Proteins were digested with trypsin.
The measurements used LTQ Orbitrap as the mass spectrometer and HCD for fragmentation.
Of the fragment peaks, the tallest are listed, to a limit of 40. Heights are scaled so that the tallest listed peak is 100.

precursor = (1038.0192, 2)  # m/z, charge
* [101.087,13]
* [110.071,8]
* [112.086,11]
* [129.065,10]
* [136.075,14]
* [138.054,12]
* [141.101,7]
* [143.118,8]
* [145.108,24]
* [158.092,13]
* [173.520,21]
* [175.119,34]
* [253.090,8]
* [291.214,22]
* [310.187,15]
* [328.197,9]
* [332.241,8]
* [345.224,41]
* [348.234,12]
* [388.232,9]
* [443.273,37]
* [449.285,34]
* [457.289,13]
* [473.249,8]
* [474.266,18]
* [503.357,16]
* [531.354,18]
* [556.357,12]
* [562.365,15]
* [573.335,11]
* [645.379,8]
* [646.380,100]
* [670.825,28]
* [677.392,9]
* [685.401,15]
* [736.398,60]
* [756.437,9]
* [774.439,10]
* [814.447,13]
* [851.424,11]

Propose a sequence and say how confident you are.
[iTRAQ4plex]-NK[iTRAQ4plex]DQGTYEDYVEGLR [very strong]

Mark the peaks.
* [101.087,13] none
* [110.071,8] none
* [112.086,11] R-NH3 immonium
* [129.065,10] none
* [136.075,14] Y immonium
* [138.054,12] none
* [141.101,7] none
* [143.118,8] none
* [145.108,24] tag ion
* [158.092,13] y1-NH3
* [173.520,21] none
* [175.119,34] y1
* [253.090,8] none
* [291.214,22] none
* [310.187,15] none
* [328.197,9] y3-NH3
* [332.241,8] none
* [345.224,41] y3
* [348.234,12] none
* [388.232,9] int K[iTRAQ4plex]D
* [443.273,37] none
* [449.285,34] none
* [457.289,13] none
* [473.249,8] none
* [474.266,18] y4
* [503.357,16] a2
* [531.354,18] b2
* [556.357,12] none
* [562.365,15] none
* [573.335,11] y5
* [645.379,8] none
* [646.380,100] b3
* [670.825,28] none
* [677.392,9] none
* [685.401,15] none
* [736.398,60] y6
* [756.437,9] none
* [774.439,10] b4
* [814.447,13] none
* [851.424,11] y7

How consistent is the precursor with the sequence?
Calculated m/z: 1038.0178; error: +1.3 ppm.

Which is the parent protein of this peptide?
Myosin light polypeptide 6 (MYL6, P60660), residues 80 to 94.